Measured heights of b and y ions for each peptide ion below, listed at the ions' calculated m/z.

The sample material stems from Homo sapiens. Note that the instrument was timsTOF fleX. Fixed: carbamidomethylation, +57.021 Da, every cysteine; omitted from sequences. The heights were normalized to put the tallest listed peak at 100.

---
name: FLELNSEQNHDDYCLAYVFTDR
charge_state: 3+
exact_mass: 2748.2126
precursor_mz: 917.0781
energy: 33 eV
mz: [391.194, 503.286, 538.262, 617.329, 637.330, 800.394, 833.404, 894.886, 958.915, 975.420, 1106.486, 1123.974, 1144.546, 1180.516, 1230.544, 1245.037]
I: [78, 49, 77, 38, 26, 41, 78, 81, 49, 100, 66, 54, 14, 37, 60, 78]
assignment: ["y3", "b4", "y4", "b5", "y5", "y6", "b7", "y14++", "y15++", "b16++", "b18++", "y18++", "y9", "y19++", "b20++", "y20++"]

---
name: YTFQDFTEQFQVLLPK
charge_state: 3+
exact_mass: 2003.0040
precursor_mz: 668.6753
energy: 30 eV
mz: [244.166, 357.250, 470.334, 486.797, 540.245, 569.402, 601.843, 655.272, 675.377, 697.461, 796.920, 802.341, 844.529, 870.454, 903.388, 972.588, 1032.431, 1101.630, 1160.490]
I: [71, 86, 22, 46, 48, 44, 75, 38, 55, 62, 41, 35, 38, 60, 7, 100, 39, 29, 9]
assignment: ["y2", "y3", "y4", "y8++", "b4", "y5", "y10++", "b5", "y11++", "y6", "y13++", "b6", "y7", "y14++", "b7", "y8", "b8", "y9", "b9"]

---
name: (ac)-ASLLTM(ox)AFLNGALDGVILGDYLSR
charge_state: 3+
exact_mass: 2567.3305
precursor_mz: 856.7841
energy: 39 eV
mz: [262.151, 375.235, 468.761, 518.295, 538.298, 604.320, 653.325, 660.862, 675.338, 696.380, 710.347, 746.375, 823.431, 838.454, 893.444, 936.515, 1006.528, 1035.583, 1092.605, 1120.571, 1177.592, 1207.632, 1248.629, 1320.716, 1361.713, 1391.753]
I: [21, 23, 20, 21, 30, 26, 30, 29, 12, 20, 100, 35, 57, 20, 9, 60, 14, 18, 33, 18, 11, 13, 14, 22, 9, 12]
assignment: ["y2", "y3", "y8++", "y9++", "y4", "y11++", "y5", "y12++", "b6", "y13++", "y6", "b7", "y7", "y16++", "b8", "y8", "b9", "y9", "y10", "b10", "b11", "y11", "b12", "y12", "b13", "y13"]

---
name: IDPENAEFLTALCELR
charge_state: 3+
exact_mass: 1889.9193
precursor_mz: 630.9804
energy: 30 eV
mz: [417.246, 431.726, 577.276, 640.294, 690.360, 761.397, 769.336, 862.445, 916.405, 975.529, 1122.598, 1201.573]
I: [67, 34, 100, 63, 20, 41, 44, 66, 42, 24, 29, 48]
assignment: ["y3", "y7++", "y4", "b6", "y5", "y6", "b7", "y7", "b8", "y8", "y9", "b11"]

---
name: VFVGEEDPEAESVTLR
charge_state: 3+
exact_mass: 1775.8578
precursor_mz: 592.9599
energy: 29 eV
mz: [247.144, 288.203, 389.251, 403.234, 488.319, 501.267, 532.277, 575.351, 661.319, 704.394, 716.334, 765.868, 775.431, 776.346, 873.399, 904.473, 1001.526, 1002.441, 1073.479, 1116.553]
I: [9, 50, 61, 35, 34, 67, 57, 99, 30, 85, 67, 100, 44, 51, 55, 53, 28, 80, 19, 27]
assignment: ["b2", "y2", "y3", "b4", "y4", "y9++", "b5", "y5", "b6", "y6", "y13++", "y14++", "y7", "b7", "b8", "y8", "y9", "b9", "b10", "y10"]

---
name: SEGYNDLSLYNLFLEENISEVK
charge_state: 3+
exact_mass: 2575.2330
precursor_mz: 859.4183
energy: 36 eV
mz: [462.256, 530.780, 551.210, 575.340, 604.314, 666.237, 689.383, 779.321, 818.425, 866.353, 899.467, 947.468, 979.437, 1060.552, 1142.500, 1207.620, 1256.543, 1369.627]
I: [85, 48, 49, 45, 37, 100, 73, 56, 67, 51, 9, 98, 53, 85, 52, 62, 47, 57]
assignment: ["y4", "y9++", "b5", "y5", "y10++", "b6", "y6", "b7", "y7", "b8", "y15++", "y8", "b9", "y9", "b10", "y10", "b11", "b12"]